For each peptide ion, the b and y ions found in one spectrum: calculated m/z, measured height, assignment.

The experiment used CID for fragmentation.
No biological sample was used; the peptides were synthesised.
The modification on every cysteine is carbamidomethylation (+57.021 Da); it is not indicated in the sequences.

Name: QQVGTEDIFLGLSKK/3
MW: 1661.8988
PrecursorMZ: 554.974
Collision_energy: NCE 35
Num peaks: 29
238.1656 1 y4^2
257.1244 3 b2
266.6763 1 y5^2
275.2078 1 y2
323.2183 2 y6^2
356.1928 2 b3
362.2398 3 y3
396.7525 7 y7^2
413.2143 2 b4
453.2946 13 y8^2
475.3239 4 y4
510.8080 4 y9^2
514.2620 3 b5
532.3453 22 y5
575.3293 10 y10^2
625.8531 14 y11^2
643.3046 1 b6
645.4294 24 y6
654.3639 100 y12^2
703.8981 83 y13^2
758.9039 5 b14^2
767.9274 3 y14^2
792.4978 8 y7
871.4156 1 b8
905.5818 1 y8
1018.4840 1 b9
1020.6088 1 y9
1188.5895 1 b11
1388.7056 1 b13

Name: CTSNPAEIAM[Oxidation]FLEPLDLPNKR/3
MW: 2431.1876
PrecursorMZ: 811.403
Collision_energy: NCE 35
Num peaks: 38
262.0856 7 b2
303.2139 1 y2
314.2005 10 y5^2
349.1176 2 b3
371.7140 2 y6^2
417.2568 3 y3
428.2560 3 y7^2
463.1606 8 b4
476.7823 14 y8^2
514.3096 7 y4
541.3036 6 y9^2
560.2133 3 b5
627.3937 9 y5
631.2504 1 b6
671.3799 6 y11^2
742.4206 6 y6
744.8976 3 y12^2
760.2930 6 b7
780.4161 14 y13^2
836.9582 10 y14^2
855.5047 5 y7
873.3771 5 b8
901.4795 6 y15^2
944.4142 2 b9
952.5574 12 y8
985.5244 100 y17^2
1042.5459 3 y18^2
1081.6000 7 y9
1091.4496 2 b10
1129.5452 2 b20^2
1194.6841 3 y10
1238.5181 1 b11
1341.7526 1 y11
1351.6021 3 b12
1480.6447 1 b13
1488.7880 1 y12
1559.8251 1 y13
1805.8085 1 b16

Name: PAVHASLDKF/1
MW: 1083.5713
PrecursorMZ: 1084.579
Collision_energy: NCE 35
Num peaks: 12
405.2245 5 b4
409.2082 1 y3
476.2616 17 b5
563.2936 11 b6
609.3243 5 y5
676.3777 17 b7
680.3614 10 y6
791.4046 87 b8
817.4203 15 y7
916.4887 6 y8
919.4996 100 b9
987.5258 2 y9

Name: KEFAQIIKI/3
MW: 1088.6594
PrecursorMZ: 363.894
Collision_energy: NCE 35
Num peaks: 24
132.1019 6 y1
187.1441 4 y3^2
203.1103 1 b3^2
238.6288 10 b4^2
243.6861 17 y4^2
258.1448 2 b2
260.1969 10 y2
302.6581 100 b5^2
307.7154 12 y5^2
343.2340 4 y6^2
359.2001 1 b6^2
373.2809 74 y3
405.2133 15 b3
415.7422 2 b7^2
416.7682 1 y7^2
476.2504 34 b4
479.7896 8 b8^2
481.2895 1 y8^2
486.3650 99 y4
604.3090 49 b5
614.4236 2 y5
685.4607 1 y6
717.3930 2 b6
830.4771 2 b7